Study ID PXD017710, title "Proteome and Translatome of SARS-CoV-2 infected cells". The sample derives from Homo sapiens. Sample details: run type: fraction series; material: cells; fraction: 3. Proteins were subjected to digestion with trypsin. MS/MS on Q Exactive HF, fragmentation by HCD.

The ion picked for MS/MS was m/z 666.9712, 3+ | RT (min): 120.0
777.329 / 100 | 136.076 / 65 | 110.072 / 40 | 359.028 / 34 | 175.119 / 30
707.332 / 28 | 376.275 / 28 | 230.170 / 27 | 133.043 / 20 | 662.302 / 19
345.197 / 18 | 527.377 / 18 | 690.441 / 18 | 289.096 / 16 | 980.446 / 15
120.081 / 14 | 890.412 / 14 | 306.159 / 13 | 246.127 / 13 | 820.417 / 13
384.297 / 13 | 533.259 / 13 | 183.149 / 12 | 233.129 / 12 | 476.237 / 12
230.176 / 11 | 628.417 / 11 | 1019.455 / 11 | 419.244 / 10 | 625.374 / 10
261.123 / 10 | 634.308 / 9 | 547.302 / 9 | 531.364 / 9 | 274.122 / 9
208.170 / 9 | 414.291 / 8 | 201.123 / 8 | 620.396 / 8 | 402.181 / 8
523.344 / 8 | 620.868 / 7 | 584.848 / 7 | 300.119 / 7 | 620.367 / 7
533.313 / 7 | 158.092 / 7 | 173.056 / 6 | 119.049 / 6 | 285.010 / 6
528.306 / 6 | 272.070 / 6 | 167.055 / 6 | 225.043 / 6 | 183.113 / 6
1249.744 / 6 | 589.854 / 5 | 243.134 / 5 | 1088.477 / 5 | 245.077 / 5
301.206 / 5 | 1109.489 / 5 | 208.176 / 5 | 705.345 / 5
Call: (tmt)-DMGEDLEC(cam)LC(cam)QIMR (confidence 0.99)
Calculated mass: 1997.8882 Da | Mass error: +1.8 ppm | Share of listed intensity explained: 43% | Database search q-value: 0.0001 | Species: Homo sapiens | Observed mass: 1997.892 Da | Order not shown by the fragments: none
Ion assignments:
175.119  y1 +R
306.159  y2 +M
419.244  y3 +I
547.302  y4 +Q
707.332  y5 +C(cam)
820.417  y6 +L
980.446  y7 +C(cam)
1109.489  y8 +E
345.197  b1 +(tmt)-D
476.237  b2 +M
533.259  b3 +G
662.302  b4 +E
777.329  b5 +D
890.412  b6 +L
1019.455  b7 +E
158.092  y1-NH3
634.308  a4
402.181  int LC(cam)Q
133.043  Imm-C(cam)
230.170  tag ion